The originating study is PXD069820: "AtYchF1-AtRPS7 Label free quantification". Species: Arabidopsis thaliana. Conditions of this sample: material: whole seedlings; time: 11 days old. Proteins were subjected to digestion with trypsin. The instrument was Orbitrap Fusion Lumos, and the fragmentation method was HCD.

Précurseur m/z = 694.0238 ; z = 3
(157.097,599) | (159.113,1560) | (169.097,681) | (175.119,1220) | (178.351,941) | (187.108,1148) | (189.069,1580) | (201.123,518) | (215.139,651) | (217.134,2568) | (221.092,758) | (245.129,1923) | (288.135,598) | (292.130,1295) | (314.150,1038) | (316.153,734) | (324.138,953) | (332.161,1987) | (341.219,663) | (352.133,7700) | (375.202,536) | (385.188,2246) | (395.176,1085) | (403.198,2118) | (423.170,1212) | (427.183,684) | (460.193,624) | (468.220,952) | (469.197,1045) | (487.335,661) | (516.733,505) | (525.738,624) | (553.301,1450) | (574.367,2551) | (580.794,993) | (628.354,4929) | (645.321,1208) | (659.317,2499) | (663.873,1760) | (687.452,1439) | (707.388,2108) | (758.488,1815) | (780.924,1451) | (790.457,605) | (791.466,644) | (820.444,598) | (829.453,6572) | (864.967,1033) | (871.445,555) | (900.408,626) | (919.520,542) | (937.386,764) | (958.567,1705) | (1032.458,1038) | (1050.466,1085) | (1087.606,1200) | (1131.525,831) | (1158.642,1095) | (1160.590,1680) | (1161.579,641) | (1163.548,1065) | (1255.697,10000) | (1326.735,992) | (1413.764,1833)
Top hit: MGYAPFSAPAEEAAISALKR [99%]
PTMs: none | Chemical formula: C93H146N24O28S | Theoretical neutral mass: 2079.0459 Da | Precursor mass error: +1.8 ppm | Explained intensity: 69% | Backbone bonds with an ion: 15 of 19 | Order taken from the database: M1-G2, E12-A13, A17-K19
Matched peaks:
(157.097,599) (?) | (159.113,1560) (?) | (169.097,681) (AP internal) | (175.119,1220) (y(1)) | (178.351,941) (?) | (187.108,1148) (?) | (189.069,1580) (b(2)) | (201.123,518) (IS internal) | (215.139,651) (?) | (217.134,2568) (PF-CO internal) | (221.092,758) (GY internal) | (245.129,1923) (PF internal) | (288.135,598) (?) | (292.130,1295) (GYA internal) | (314.150,1038) (?) | (316.153,734) (?) | (324.138,953) (a(3)) | (332.161,1987) (YAP internal) | (341.219,663) (?) | (352.133,7700) (b(3)) | (375.202,536) (?) | (385.188,2246) (?) | (395.176,1085) (a(4)) | (403.198,2118) (APFS internal) | (423.170,1212) (b(4)) | (427.183,684) (PAEE internal) | (460.193,624) (?) | (468.220,952) (?) | (469.197,1045) (?) | (487.335,661) (y(4)) | (516.733,505) (?) | (525.738,624) (?) | (553.301,1450) (?) | (574.367,2551) (y(5)) | (580.794,993) (?) | (628.354,4929) (y(12) 2+) | (645.321,1208) (?) | (659.317,2499) (?) | (663.873,1760) (y(13) 2+) | (687.452,1439) (y(6)) | (707.388,2108) (y(14) 2+) | (758.488,1815) (y(7)) | (780.924,1451) (y(15) 2+) | (790.457,605) (?) | (791.466,644) (?) | (820.444,598) (y(16)-H2O 2+) | (829.453,6572) (y(16) 2+) | (864.967,1033) (y(17) 2+) | (871.445,555) (?) | (900.408,626) (?) | (919.520,542) (?) | (937.386,764) (?) | (958.567,1705) (y(9)) | (1032.458,1038) (?) | (1050.466,1085) (?) | (1087.606,1200) (y(10)) | (1131.525,831) (?) | (1158.642,1095) (y(11)) | (1160.590,1680) (?) | (1161.579,641) (?) | (1163.548,1065) (?) | (1255.697,10000) (y(12)) | (1326.735,992) (y(13)) | (1413.764,1833) (y(14))